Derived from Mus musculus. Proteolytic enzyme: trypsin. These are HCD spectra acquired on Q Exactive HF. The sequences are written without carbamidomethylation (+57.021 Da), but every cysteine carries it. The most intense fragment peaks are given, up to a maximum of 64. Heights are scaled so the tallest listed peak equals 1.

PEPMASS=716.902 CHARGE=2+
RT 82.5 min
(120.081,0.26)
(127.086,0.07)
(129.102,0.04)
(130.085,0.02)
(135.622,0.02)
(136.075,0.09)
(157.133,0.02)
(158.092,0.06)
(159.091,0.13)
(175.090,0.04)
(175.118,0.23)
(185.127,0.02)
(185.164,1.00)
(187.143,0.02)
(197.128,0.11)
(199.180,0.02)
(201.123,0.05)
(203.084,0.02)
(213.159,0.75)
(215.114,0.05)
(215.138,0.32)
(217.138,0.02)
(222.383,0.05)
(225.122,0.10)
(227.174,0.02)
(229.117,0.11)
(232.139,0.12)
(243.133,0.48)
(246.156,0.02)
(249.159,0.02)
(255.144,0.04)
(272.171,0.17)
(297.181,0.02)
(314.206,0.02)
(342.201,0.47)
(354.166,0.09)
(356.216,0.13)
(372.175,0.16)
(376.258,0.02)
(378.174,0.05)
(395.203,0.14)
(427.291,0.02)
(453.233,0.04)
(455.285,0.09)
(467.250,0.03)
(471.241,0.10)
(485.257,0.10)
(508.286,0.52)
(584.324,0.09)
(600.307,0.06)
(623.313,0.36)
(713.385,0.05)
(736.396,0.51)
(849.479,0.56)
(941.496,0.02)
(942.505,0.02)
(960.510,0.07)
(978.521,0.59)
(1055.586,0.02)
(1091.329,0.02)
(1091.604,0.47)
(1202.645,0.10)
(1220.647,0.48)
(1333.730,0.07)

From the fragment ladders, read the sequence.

Neutral mass 1431.789 Da (precursor m/z 716.902, 2+).

Stepping through the y ions from the C-terminus, beginning from water plus a proton (19.018):
y1 175.118: +156.100 = R
y2 232.139: +57.021 = G
y3 395.203: +163.064 = Y
y4 508.286: +113.083 = L/I
y5 623.313: +115.027 = D
y6 736.396: +113.083 = L/I
y7 849.479: +113.083 = L/I
y8 978.521: +129.042 = E
y9 1091.604: +113.083 = L/I
y10 1220.647: +129.043 = E
y11 1333.730: +113.083 = L/I
What remains between the final y ion and the whole peptide (MH+)? 99.07 = V

In the b series, reading runs from the N-terminus and begins at a proton (1.007):
b2 213.159: +212.152 = perhaps L/I + V (order unknown)
b3 342.201: +129.042 = E
b4 455.285: +113.084 = L/I
b5 584.324: +129.039 = E

The assignment is VLELEILDLYGR, and calculation gives its mass as 1431.797 Da. The steps do not tell L from I, so the letters chosen there are not shown by the ladders.

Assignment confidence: 99%
Fragment annotation: 136.075 [imm Y], 158.092 [y1-NH3], 175.118 [y1], 185.164 [a2], 199.180 [int(IL-CO)], 201.123 [int(LD-CO)], 213.159 [b2], 215.114 [y2-NH3], 215.138 [int(LE-CO)], 225.122 [int(LE-H2O)], 227.174 [int(IL)], 229.117 [int(LD)], 232.139 [y2], 243.133 [int(LE)], 314.206 [a3], 342.201 [b3], 354.166 [int(ELE-H2O)], 356.216 [int(LEL)], 372.175 [int(ELE)], 378.174 [y3-NH3], 395.203 [y3], 427.291 [a4], 455.285 [b4], 471.241 [int(EILD)], 485.257 [int(LELE)], 508.286 [y4], 584.324 [b5], 623.313 [y5], 736.396 [y6], 849.479 [y7], 960.510 [y8-H2O], 978.521 [y8], 1091.604 [y9], 1202.645 [y10-H2O], 1220.647 [y10], 1333.730 [y11]